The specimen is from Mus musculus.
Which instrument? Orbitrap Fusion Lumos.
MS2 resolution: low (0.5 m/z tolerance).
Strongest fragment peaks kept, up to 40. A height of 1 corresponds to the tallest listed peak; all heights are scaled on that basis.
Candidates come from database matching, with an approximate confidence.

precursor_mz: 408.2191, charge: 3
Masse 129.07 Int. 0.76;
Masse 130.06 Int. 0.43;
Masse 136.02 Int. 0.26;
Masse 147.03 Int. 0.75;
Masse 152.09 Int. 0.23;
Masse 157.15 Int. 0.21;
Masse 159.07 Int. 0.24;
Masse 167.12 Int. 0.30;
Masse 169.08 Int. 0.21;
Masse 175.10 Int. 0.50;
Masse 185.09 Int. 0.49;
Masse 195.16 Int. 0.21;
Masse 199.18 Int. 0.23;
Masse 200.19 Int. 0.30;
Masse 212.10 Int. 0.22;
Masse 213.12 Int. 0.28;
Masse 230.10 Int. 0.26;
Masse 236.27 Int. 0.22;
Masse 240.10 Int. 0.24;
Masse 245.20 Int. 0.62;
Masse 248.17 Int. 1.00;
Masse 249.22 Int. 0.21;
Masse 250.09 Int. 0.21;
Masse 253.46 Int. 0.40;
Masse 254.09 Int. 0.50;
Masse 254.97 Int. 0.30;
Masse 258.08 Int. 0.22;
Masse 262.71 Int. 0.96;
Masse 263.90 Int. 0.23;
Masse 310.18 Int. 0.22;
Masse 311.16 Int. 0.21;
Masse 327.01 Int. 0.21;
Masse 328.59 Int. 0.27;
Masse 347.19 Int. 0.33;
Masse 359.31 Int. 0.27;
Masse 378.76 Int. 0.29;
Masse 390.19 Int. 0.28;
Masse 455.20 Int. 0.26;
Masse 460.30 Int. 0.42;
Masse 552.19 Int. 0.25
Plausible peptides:
  KQES(+79.97)PLLVTK, near certain
Source protein: Run domain Beclin-1-interacting and cysteine-rich domain-containing protein (Rubcn, Q80U62) | Location: 195-204 | Measured neutral mass: 1221.635 Da | Stretches of unproven order: K1-L6
Ion assignments: 129.07 [b2 2+ or y1-H2O] | 147.03 [y1] | 230.10 [y2-H2O] | 240.10 [b2-NH3] | 248.17 [y2] | 347.19 [y3] | 455.20 [b4-H3PO4] | 460.30 [y4] | 552.19 [b5-H3PO4]